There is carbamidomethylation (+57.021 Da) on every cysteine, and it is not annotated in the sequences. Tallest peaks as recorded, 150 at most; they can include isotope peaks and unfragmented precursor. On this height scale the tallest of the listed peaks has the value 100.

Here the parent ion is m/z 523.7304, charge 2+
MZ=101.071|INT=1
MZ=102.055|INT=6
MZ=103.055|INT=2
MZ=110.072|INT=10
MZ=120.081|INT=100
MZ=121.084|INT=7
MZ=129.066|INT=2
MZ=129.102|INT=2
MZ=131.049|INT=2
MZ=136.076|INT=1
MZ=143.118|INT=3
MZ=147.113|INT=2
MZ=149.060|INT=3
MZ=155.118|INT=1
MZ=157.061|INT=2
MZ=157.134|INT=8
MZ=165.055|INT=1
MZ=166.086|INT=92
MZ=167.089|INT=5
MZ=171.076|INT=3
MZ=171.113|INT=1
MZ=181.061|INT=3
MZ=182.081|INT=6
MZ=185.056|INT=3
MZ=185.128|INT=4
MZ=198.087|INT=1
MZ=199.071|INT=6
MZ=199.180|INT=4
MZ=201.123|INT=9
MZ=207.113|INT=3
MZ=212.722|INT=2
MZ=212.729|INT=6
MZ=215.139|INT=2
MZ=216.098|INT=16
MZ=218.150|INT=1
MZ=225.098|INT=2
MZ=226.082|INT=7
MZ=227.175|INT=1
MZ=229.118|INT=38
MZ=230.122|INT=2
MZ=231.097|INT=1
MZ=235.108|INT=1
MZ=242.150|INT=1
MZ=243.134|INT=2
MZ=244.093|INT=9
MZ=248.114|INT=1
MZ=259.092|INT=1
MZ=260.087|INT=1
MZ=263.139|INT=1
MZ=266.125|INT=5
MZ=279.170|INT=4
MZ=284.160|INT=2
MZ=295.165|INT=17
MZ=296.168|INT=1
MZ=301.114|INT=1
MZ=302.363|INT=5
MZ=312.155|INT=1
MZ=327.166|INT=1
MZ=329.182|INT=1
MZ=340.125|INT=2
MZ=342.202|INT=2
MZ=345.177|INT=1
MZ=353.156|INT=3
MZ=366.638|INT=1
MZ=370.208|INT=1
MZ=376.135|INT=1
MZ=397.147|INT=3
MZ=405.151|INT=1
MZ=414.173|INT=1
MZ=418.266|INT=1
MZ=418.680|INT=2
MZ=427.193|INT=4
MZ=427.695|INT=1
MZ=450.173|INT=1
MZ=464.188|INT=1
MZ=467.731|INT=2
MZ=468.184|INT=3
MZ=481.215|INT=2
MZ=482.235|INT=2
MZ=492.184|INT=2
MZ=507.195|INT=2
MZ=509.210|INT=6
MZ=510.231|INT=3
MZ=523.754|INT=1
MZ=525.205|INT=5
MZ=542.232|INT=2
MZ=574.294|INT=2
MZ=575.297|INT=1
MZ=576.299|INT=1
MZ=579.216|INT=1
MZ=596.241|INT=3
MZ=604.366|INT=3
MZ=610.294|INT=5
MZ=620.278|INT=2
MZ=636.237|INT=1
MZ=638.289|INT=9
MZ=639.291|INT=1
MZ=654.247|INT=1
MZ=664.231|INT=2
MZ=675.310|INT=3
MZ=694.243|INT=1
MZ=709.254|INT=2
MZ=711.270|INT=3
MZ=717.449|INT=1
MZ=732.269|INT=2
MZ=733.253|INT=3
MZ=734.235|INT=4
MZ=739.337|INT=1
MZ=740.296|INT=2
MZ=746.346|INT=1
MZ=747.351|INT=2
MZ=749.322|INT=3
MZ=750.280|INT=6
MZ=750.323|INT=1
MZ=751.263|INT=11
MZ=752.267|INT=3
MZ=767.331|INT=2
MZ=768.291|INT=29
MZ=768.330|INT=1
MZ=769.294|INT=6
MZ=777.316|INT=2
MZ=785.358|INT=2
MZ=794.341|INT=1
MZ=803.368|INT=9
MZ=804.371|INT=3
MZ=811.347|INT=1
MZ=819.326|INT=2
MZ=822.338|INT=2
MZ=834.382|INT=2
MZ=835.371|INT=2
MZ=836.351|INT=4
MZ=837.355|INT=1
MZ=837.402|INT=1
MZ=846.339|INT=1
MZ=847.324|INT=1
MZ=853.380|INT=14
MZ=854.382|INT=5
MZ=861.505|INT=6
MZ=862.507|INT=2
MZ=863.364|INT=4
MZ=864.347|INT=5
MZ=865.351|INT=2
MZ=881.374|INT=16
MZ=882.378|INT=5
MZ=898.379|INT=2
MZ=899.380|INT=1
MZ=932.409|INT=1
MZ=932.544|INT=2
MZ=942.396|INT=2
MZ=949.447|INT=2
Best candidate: NEGAHSDGLF (prob. 99%)
Error: -0.2 ppm | Peptide ends: one end was not made by the enzyme | Residues the ladder does not order: none
Peaks accounted for: imm. F (120.08), y1 (166.09), b8 (768.29), a2 (216.10), b9 (881.37), a9 (853.38), b8-17 (751.26), imm. H (110.07), b2 (244.09), y8 (803.37), b2-18 (226.08), imm. F+i (121.08), b8-18 (750.28), b5 (509.21), b8+i (769.29), imm. E (102.06), b9+i (882.38), y1+i (167.09), b9-17 (864.35), int. GAH (266.13), a9+i (854.38), b9-18 (863.36), y2 (279.17), b6 (596.24), int. GAHS (353.16), int. HSDG (397.15), y6 (675.31), b7 (711.27), y8+i (804.37), b8-17+i (752.27), int. GL-28 (143.12), a8 (740.30), int. HS (225.10), a5 (481.22), int. HSD (340.13), int. GA (129.07), y8-18 (785.36), b5-17 (492.18), b9-17+i (865.35), int. SDG (260.09), y7 (746.35), b6-17 (579.22), b7-17 (694.24), b8-17^2 (376.14), int. GA-28 (101.07), b3 (301.11), int. GL (171.11), y9 (932.41)

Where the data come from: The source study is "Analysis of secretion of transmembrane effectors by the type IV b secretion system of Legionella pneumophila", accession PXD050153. Sample origin: Legionella pneumophila. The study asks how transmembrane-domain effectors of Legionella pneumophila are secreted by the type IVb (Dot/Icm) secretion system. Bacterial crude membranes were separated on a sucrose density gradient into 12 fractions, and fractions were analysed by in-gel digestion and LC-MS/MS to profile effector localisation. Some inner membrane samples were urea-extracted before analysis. The digestion used trypsin. Fragmentation by HCD; spectra measured on Q Exactive.